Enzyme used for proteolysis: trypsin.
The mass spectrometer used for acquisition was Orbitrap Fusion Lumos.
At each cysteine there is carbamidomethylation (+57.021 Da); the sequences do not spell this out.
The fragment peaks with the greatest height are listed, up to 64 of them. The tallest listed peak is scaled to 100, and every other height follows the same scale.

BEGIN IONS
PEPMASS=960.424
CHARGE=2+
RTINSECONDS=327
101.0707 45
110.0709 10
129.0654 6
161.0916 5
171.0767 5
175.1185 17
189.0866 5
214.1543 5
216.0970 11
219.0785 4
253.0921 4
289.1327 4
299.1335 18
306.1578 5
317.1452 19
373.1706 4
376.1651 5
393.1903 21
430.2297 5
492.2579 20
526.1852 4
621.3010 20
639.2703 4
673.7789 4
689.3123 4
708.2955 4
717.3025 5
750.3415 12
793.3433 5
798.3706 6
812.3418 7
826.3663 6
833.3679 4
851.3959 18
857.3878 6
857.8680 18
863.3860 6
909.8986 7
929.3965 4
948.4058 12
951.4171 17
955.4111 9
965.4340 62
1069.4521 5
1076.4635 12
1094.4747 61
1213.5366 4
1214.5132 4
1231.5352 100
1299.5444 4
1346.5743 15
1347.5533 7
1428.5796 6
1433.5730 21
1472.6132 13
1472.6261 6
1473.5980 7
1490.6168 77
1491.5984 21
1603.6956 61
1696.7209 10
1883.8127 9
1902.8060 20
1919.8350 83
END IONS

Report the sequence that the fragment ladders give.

The uncharged mass of the precursor at m/z 960.424 (2+) is 1918.833 Da.

y series, reading in from the C-terminus, initial value water plus a proton (19.018):
y1 175.1185: +156.1007 = R
y2 306.1578: +131.0393 = M
y3 393.1903: +87.0325 = S
y4 492.2579: +99.0676 = V
y5 621.3010: +129.0431 = E
y6 750.3415: +129.0405 = E
y7 851.3959: +101.0544 = T
y8 965.4340: +114.0381 = N
y9 1094.4747: +129.0407 = E
y10 1231.5352: +137.0605 = H
y11 1346.5743: +115.0391 = D
y13 1490.6168: +144.0425 = a gap (could be G + S, in either order)
y14 1603.6956: +113.0788 = L/I
Gap between the last y ion and the whole peptide (MH+): 316.15 = a gap (could be C(+57.02) + R, in either order)

Stepping through the b ions from the N-terminus, beginning from a proton (1.007):
b2 189.0866: +188.0793 = a gap (could be G + M, or S + T, in either order)
b3 317.1452: +128.0586 = Q
b4 430.2297: +113.0845 = L/I
b 689.3123: +259.0826 = a gap (could be C(+57.02) + V, or M + Q, in either order)
b 826.3663: +137.0540 = H
b 955.4111: +129.0448 = E
b 1069.4521: +114.0410 = N
b 1299.5444: +230.0923 = a gap (could be E + T, or M + V, in either order)
b 1428.5796: +129.0352 = E

Result: (188.0793 Da)QL(144.0425 Da)DHENTEEVSMR, incomplete where a mass is shown. I and L are not distinguished.

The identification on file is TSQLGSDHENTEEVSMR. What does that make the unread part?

188.0793: TS, 188.080 by calculation
144.0425: GS, 144.053 by calculation
Calculated mass 1918.833 Da; observed 1918.833 Da.

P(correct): 99%
Fragment assignments: 1231.54 (y10+) | 1919.84 (precursor+) | 1490.62 (y13+) | 965.43 (y8+) | 1094.47 (y9+) | 1603.70 (y14+) | 101.07 (imm. Q) | 393.19 (y3+) | 492.26 (y4+) | 621.30 (y5+) | 317.15 (b3+) | 299.13 (b3-H2O+) | 857.87 (y15-NH3++) | 851.40 (y7+) | 175.12 (y1+) | 951.42 (precursor-H2O++) | 1346.57 (y11+) | 1472.61 (y13-H2O+) | 948.41 (y8-NH3+) | 1076.46 (y9-H2O+) | 750.34 (y6+) | 216.10 (int. SQ) | 110.07 (imm. H) | 955.41 (b9+) | 909.90 (y16++) | 1473.60 (y13-NH3+) | 798.37 (a8+) | 826.37 (b8+) | 1428.58 (b13+) | 161.09 (a2+) | 306.16 (y2+) | 717.30 (y12++) | 793.34 (y14-H2O++) | 189.09 (b2+) | 430.23 (b4+) | 376.17 (y3-NH3+) | 1069.45 (b10+) | 171.08 (b2-H2O+) | 1214.51 (y10-NH3+) | 253.09 (int. DH) | 1299.54 (b12+) | 373.17 (int. LGSD) | 673.78 (y11++) | 689.31 (b7+) | 289.13 (y2-NH3+) | 708.30 (y12-H2O++) | 1213.54 (y10-H2O+) | 219.08 (int. SM)